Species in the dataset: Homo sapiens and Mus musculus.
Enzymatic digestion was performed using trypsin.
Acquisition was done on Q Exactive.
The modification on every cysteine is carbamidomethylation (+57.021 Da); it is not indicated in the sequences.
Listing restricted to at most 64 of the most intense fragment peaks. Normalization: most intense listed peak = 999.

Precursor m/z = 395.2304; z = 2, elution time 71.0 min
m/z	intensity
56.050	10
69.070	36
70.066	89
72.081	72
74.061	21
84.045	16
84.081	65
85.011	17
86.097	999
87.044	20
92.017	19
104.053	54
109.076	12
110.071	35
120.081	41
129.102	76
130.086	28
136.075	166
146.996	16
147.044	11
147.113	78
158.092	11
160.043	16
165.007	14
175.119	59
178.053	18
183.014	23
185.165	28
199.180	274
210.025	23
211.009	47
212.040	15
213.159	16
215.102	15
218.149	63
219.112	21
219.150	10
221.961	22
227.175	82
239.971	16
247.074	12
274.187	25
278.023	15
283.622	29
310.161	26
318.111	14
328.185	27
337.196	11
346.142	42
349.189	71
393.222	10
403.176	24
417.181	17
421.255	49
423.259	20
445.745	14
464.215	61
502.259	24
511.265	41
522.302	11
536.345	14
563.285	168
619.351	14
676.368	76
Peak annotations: y1+ +K = 147.11 | y2+ +A = 218.15 | y3+ +M = 349.19 | y4+ +D = 464.22 | y5+ +V = 563.29 | y6+ +L = 676.37 | b2+ +IL = 227.18 | y1-H2O+ = 129.10 | y1-NH3+ = 130.09 | b4-H2O+ = 423.26 | a2+ = 199.18 | internal LV-CO = 185.17 | internal LV = 213.16 | internal VD = 215.10 | internal DM = 247.07 | internal DMA = 318.11 | internal LVD = 328.19 | internal VDM = 346.14 | internal VDMA = 417.18 | V immonium = 72.08 | K-NH3 immonium = 84.08 | L/I immonium = 86.10 | M immonium = 104.05
Sequence: ILVDMAK [99%]
Elemental formula: C35H64N8O10S
Calculated monoisotopic mass: 788.4466 Da
Mass error: -0.5 ppm
Backbone bonds with an ion: 6 of 6
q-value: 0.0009
Taxon: Homo sapiens